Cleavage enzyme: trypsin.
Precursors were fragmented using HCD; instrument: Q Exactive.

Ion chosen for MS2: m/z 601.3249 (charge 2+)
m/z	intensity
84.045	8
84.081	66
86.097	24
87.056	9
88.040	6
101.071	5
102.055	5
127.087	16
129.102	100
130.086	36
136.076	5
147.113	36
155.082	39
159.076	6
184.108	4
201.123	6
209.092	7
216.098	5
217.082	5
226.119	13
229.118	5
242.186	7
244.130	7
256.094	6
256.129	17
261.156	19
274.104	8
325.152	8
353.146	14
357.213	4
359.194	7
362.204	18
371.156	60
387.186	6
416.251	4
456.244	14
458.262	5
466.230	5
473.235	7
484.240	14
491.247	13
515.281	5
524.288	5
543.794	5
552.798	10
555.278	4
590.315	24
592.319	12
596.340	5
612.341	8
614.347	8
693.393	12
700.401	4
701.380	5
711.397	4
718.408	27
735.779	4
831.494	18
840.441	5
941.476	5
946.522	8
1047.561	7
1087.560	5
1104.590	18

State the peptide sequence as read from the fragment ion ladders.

The precursor appears at m/z 601.3249 with charge 2+; its neutral mass is 1200.635 Da.

y ladder from the C-terminus, baseline water + proton = 19.018:
y1 147.113: +128.095 = K
y2 261.156: +114.043 = N
y3 362.204: +101.048 = T
y4 491.247: +129.043 = E
y5 590.315: +99.068 = V
y6 718.408: +128.093 = K
y7 831.494: +113.086 = L/I
y8 946.522: +115.028 = D
y9 1047.561: +101.039 = T
y10 1104.590: +57.029 = G
Difference between MH+ and the last y ion: 97.05 = P

b series | from N-terminus | start H+ (1.007):
b2 155.082: +154.075 = a gap consistent with G + P
b3 256.129: +101.047 = T
b4 371.156: +115.027 = D
b5 484.240: +113.084 = L/I
b6 612.341: +128.101 = K
b7 711.397: +99.056 = V
b8 840.441: +129.044 = E
Whole peptide (MH+, less water) minus the last b ion: 343.19 = an unread stretch

The assignment is PGTDIKVETNK, and calculation gives its mass as 1200.635 Da. The mass differences alone cannot distinguish L from I.

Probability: 99%
Peak annotations: 129.102 = y1-H2O, 84.081 = K-NH3 immonium, 371.156 = b4, 155.082 = b2, 147.113 = y1, 130.086 = y1-NH3, 718.408 = y6, 590.315 = y5, 86.097 = L/I immonium, 261.156 = y2, 1104.590 = y10, 362.204 = y3, 831.494 = y7, 256.129 = b3, 127.087 = a2, 456.244 = a5, 353.146 = b4-H2O, 484.240 = b5, 491.247 = y4, 592.319 = p-H2O^2, 693.393 = b7-H2O, 552.798 = y10^2, 87.056 = N immonium, 946.522 = y8, 274.104 = int. GTD, 84.045 = E-H2O immonium, 612.341 = b6, 1047.561 = y9, 244.130 = y2-NH3, 473.235 = y4-H2O, 242.186 = int. IK, 387.186 = int. GTDI, 256.094 = int. GTD-H2O, 201.123 = int. DI-CO, 159.076 = int. GT, 88.040 = D immonium, 840.441 = b8, 524.288 = y9^2, 458.262 = int. TDIK, 229.118 = int. DI, 102.055 = E immonium, 466.230 = b5-H2O, 217.082 = int. TD, 515.281 = y9-H2O^2, 543.794 = y10-H2O^2, 701.380 = y6-NH3, 216.098 = int. TN, 1087.560 = y10-NH3, 700.401 = y6-H2O, 416.251 = y7^2, 357.213 = int. DIK, 711.397 = b7